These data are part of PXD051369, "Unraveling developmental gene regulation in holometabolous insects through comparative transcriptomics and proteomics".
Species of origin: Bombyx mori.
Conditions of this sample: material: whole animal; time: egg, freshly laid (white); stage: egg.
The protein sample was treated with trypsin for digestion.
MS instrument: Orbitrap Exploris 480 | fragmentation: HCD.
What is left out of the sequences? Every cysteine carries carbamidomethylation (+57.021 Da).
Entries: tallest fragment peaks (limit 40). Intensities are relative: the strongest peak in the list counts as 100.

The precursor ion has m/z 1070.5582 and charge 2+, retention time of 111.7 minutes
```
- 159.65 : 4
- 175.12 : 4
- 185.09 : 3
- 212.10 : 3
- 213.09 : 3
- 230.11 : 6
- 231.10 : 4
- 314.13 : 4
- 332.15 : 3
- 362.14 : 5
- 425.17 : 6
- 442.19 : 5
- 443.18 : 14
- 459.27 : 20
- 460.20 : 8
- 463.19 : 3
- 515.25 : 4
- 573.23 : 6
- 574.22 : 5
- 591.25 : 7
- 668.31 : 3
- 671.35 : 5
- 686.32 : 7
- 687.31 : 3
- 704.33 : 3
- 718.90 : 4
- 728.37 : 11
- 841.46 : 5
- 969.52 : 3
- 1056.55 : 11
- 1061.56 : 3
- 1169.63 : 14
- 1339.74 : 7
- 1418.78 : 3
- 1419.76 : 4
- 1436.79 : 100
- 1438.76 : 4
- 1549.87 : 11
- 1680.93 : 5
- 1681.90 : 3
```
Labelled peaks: 175.12 y1+ | 459.27 y4+ | 671.35 y6+ | 728.37 y7+ | 841.46 y8+ | 969.52 y9+ | 1056.55 y10+ | 1169.63 y11+ | 1339.74 y13+ | 1436.79 y14+ | 718.90 y14++ | 1549.87 y15+ | 1680.93 y16+ | 230.11 b2+ | 460.20 b4+ | 591.25 b5+ | 704.33 b6+ | 1418.78 y14-H2O+ | 1419.76 y14-NH3+ | 212.10 b2-H2O+ | 213.09 b2-NH3+ | 314.13 b3-NH3+ | 442.19 b4-H2O+ | 443.18 b4-NH3+ | 573.23 b5-H2O+ | 574.22 b5-NH3+ | 686.32 b6-H2O+ | 1061.56 prec-H2O++ | 231.10 int. TE | 332.15 int. TTE | 362.14 int. TEM | 463.19 int. TTEM
Top hit: QTTEMLPGILSQLGPDGLNR [99%]
Modified residues: none | Chemical formula: C91H154N26O31S | Explained intensity: 91% | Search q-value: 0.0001 | Species: Bombyx mori